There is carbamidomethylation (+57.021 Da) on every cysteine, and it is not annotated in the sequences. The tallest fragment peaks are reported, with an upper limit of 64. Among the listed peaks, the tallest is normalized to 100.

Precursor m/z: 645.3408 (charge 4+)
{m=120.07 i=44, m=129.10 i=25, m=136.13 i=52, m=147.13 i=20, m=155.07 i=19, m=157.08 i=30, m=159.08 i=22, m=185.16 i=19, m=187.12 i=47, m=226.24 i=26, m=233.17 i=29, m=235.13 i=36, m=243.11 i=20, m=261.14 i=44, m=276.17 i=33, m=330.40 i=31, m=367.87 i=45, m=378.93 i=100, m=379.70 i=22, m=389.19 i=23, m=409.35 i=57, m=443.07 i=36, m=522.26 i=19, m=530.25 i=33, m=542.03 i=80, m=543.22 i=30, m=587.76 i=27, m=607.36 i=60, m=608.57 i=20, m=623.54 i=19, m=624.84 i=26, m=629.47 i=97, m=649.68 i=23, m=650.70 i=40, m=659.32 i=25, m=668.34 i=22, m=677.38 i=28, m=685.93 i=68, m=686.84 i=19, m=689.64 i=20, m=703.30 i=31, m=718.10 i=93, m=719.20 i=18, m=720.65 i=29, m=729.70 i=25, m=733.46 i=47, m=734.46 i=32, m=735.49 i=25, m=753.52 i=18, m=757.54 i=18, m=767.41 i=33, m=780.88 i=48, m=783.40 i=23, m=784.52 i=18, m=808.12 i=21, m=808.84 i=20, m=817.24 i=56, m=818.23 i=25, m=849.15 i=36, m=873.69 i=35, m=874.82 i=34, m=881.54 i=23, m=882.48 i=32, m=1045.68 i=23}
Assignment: KGGTVSVPGVYVGM(ox)GDKLPIGAAM(ox)NK (confidence 0.99)
Modifications: oxidation on M14 and oxidation on M24 | Mass error: +1.8 ppm | Matched intensity: 40% | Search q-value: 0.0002 | Observed mass: 2577.334 Da | Order taken from the database: K1-G3, T4-V5, P8-G9, M14-G15, D16-L18, P19-I20, G21-M24
Fragment matches: y1 +K at 147.13, y2 +N at 261.14, y6 at 607.36, y8 +PI at 817.24, y8 2+ at 409.35, y13 2+ at 689.64, y14 2+ +G at 718.10, y15 2+ +V at 767.41, y16 2+ +Y at 849.15, y19 3+ +PGV at 650.70, b3 +KGG at 243.11, b5 +TV at 443.07, b6 +S at 530.25, b7 +V at 629.47, b9 +PG at 783.40, b10 +V at 882.48, b11 +Y at 1045.68, b15 2+ at 703.30, b18 2+ +DKL at 881.54, y1-H2O at 129.10, imm(Y) at 136.13, y8 13C at 818.23

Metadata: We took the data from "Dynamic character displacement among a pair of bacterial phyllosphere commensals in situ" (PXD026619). The study covers Rhizobium sp. Leaf68 and Sphingomonas sp. Leaf257. Digested with trypsin. The peptide ions were fragmented by HCD; the mass spectrometer was Orbitrap Fusion. Fragment m/z values are accurate only to about 0.5.